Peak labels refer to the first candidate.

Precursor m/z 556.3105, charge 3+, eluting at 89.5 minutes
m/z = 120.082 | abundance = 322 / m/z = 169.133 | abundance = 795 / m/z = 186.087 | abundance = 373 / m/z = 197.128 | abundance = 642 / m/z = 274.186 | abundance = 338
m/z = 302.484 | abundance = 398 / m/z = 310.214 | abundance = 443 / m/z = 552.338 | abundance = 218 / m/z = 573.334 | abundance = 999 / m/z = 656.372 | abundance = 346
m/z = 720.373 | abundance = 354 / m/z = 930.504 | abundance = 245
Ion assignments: y2 274.186, y5 573.334, y6 720.373, y8 930.504, b2 186.087, y6-CH4SO 656.372, int. PV-CO 169.133, int. PV 197.128, int. PVL 310.214, int. PVLLE 552.338
What it could be:
* ANPVLLEPLM(ox)AVEVR (0.90)
Modified residues: oxidation on M10 | Cleavages seen: 5 of 14 | From protein: Elongation factor G (fusA, A0A4Y4B0X9) | Location: 607-621 | Observed mass: 1665.910 Da | Residues whose order the peaks leave open: A1-N2, P3-E7, P8-L9, A11-E13, V14-R15

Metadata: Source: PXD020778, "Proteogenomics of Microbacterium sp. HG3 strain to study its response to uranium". The sample was sourced from Microbacterium sp. Recorded for this sample: strain: HG3. Proteolytic enzyme: trypsin. Acquisition was done on Q Exactive HF.